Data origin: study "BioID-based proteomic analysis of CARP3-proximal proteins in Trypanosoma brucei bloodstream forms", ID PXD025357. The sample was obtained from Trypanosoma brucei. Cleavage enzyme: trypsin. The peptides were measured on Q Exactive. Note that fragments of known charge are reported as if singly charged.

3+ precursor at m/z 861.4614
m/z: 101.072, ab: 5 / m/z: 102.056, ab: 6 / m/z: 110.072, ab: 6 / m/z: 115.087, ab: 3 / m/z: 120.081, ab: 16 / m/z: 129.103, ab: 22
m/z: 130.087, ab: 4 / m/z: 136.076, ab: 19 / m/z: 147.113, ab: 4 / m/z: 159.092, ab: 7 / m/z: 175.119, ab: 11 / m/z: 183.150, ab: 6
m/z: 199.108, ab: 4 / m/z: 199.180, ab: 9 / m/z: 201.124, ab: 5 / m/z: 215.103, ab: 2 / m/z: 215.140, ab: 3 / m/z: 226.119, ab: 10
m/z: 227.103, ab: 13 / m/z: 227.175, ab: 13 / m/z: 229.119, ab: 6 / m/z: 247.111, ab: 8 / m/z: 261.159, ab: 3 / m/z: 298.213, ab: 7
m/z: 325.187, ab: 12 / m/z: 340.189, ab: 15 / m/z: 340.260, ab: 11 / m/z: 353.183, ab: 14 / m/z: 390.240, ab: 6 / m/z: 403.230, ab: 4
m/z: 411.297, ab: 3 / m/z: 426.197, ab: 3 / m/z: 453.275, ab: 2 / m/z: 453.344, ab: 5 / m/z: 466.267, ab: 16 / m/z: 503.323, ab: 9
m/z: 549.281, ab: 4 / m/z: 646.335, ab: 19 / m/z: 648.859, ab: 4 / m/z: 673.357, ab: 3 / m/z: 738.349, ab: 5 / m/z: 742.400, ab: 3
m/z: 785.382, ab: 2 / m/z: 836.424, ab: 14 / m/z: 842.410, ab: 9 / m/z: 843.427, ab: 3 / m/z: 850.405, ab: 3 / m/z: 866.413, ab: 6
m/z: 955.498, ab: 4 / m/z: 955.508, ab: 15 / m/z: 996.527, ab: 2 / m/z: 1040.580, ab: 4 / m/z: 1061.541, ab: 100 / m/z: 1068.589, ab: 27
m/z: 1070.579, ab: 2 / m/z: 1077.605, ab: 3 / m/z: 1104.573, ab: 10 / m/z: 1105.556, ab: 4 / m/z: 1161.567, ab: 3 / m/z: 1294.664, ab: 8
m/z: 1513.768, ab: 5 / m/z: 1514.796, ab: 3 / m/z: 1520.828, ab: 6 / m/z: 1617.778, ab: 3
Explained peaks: 1061.541 y10, 1068.589 b8, 136.076 immonium Y, 340.189 internal-LPE, 836.424 y8, 175.119 y1, 842.410 b6, 1294.664 b10, 159.092 immonium W, 102.056 immonium E, 1520.828 b12, 101.072 immonium Q, 1040.580 a8, 955.498 b7, 673.357 y7
Peptide: REWELQLLPELLPQYEAGAVAR via the M+1 peak
Confidence: 60%
Also possible: none